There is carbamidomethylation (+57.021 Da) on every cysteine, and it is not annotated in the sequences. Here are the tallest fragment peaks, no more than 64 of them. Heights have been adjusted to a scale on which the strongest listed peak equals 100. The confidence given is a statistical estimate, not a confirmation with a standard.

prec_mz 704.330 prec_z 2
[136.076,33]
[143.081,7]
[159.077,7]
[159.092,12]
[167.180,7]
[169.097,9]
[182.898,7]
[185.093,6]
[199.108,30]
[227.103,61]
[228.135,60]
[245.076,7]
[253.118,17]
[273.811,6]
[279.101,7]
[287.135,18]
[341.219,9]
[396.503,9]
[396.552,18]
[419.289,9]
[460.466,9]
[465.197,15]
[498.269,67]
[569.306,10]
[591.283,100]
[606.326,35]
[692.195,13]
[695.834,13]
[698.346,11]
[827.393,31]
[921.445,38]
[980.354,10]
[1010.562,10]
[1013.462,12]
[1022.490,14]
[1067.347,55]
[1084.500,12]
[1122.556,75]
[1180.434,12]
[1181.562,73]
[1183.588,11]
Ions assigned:
159.092	imm. W
169.097	int(PA)
199.108	a2
227.103	b2
287.135	y2-NH3
498.269	y4
569.306	y5
591.283	y10++
698.346	y6
827.393	y7
1013.462	y8
1084.500	y9
1181.562	y10
Peptide: PEPAWEEAPPER
Chance of being right: 0.99
Modifications: none; Chemical formula: C63H90N16O21; Monoisotopic mass: 1406.6466 Da; Intensity explained: 46%; Bond coverage: 7 of 11; Protein match: CMT1A duplicated region transcript 15 protein (CDRT15, Q96T59); Protein positions: 105-116; Precursor neutral mass: 1406.645 Da

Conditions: Sample from Homo sapiens. The experiment used HCD for fragmentation.